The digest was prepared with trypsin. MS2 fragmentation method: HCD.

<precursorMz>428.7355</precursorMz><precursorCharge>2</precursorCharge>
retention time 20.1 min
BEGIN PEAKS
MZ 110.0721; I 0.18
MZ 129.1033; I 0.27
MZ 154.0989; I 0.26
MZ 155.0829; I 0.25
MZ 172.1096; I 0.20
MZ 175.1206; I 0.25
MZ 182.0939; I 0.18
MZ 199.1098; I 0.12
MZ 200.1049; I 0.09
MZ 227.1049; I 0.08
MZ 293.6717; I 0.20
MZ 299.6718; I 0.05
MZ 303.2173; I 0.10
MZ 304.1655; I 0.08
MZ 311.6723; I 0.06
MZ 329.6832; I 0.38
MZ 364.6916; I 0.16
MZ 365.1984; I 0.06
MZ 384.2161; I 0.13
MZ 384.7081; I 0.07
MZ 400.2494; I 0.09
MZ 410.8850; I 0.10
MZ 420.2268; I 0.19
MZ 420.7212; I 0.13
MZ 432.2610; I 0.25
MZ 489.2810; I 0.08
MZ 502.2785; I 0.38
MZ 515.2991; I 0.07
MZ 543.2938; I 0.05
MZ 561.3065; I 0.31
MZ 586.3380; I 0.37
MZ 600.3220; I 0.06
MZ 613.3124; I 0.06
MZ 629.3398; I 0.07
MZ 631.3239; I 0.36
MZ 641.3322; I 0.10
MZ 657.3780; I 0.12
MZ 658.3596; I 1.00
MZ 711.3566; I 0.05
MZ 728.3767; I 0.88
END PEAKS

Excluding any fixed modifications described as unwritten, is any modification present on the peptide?
Negative.

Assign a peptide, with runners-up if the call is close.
{"KPEGAQAR": "99%"}

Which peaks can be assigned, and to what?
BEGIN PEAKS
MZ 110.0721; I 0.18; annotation ?
MZ 129.1033; I 0.27; annotation ?
MZ 154.0989; I 0.26; annotation ?
MZ 155.0829; I 0.25; annotation ?
MZ 172.1096; I 0.20; annotation ?
MZ 175.1206; I 0.25; annotation y1
MZ 182.0939; I 0.18; annotation ?
MZ 199.1098; I 0.12; annotation ?
MZ 200.1049; I 0.09; annotation ?
MZ 227.1049; I 0.08; annotation ?
MZ 293.6717; I 0.20; annotation ?
MZ 299.6718; I 0.05; annotation ?
MZ 303.2173; I 0.10; annotation ?
MZ 304.1655; I 0.08; annotation ?
MZ 311.6723; I 0.06; annotation ?
MZ 329.6832; I 0.38; annotation ?
MZ 364.6916; I 0.16; annotation y7(2+)
MZ 365.1984; I 0.06; annotation ?
MZ 384.2161; I 0.13; annotation ?
MZ 384.7081; I 0.07; annotation ?
MZ 400.2494; I 0.09; annotation ?
MZ 410.8850; I 0.10; annotation ?
MZ 420.2268; I 0.19; annotation precursor-NH3(2+)
MZ 420.7212; I 0.13; annotation ?
MZ 432.2610; I 0.25; annotation ?
MZ 489.2810; I 0.08; annotation ?
MZ 502.2785; I 0.38; annotation y5
MZ 515.2991; I 0.07; annotation ?
MZ 543.2938; I 0.05; annotation ?
MZ 561.3065; I 0.31; annotation ?
MZ 586.3380; I 0.37; annotation ?
MZ 600.3220; I 0.06; annotation ?
MZ 613.3124; I 0.06; annotation y6-H2O
MZ 629.3398; I 0.07; annotation ?
MZ 631.3239; I 0.36; annotation y6
MZ 641.3322; I 0.10; annotation ?
MZ 657.3780; I 0.12; annotation ?
MZ 658.3596; I 1.00; annotation ?
MZ 711.3566; I 0.05; annotation y7-NH3
MZ 728.3767; I 0.88; annotation y7
END PEAKS

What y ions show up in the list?
y1, y5, y6 and y7.

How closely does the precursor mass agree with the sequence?
Calculated m/z 428.7354 implies an error of +0.2 ppm.

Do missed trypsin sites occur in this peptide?
No missed cleavages.

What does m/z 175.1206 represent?
The ion observed at m/z 175.1206 is y1. It represents the last residue (R), charge 1+.